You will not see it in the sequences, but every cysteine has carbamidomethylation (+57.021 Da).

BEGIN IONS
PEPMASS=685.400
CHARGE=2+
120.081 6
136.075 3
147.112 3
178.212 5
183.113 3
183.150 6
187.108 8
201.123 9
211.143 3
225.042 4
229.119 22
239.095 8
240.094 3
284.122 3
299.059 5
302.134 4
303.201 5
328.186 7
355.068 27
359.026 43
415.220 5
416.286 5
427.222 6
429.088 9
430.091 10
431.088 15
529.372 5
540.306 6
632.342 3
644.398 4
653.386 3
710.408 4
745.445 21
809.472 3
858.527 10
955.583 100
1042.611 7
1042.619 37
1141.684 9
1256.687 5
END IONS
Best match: LDVSPITDIIGVK (prob. 99%)
Modifications: none; Formula: C62H108N14O20; Calculated monoisotopic mass: 1368.7864 Da; Explained intensity: 54%; Stretches of unproven order: L1-D2, G11-V12
Ion assignments: 147.112 (y1), 183.150 (int PI-CO), 187.108 (int VS), 201.123 (a2), 211.143 (int PI), 229.119 (b2), 284.122 (int DVS-H2O), 302.134 (int DVS), 303.201 (y3), 328.186 (b3), 415.220 (b4), 416.286 (y4), 529.372 (y5), 644.398 (y6), 653.386 (int PITDII), 745.445 (y7), 858.527 (y8), 955.583 (y9), 1042.611 (y10), 1141.684 (y11)

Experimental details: The study covers Spodoptera frugiperda and Trichoplusia ni. Protease for the digest: trypsin. Fragment m/z values are singly charged equivalents where a charge could be assigned, and as recorded otherwise.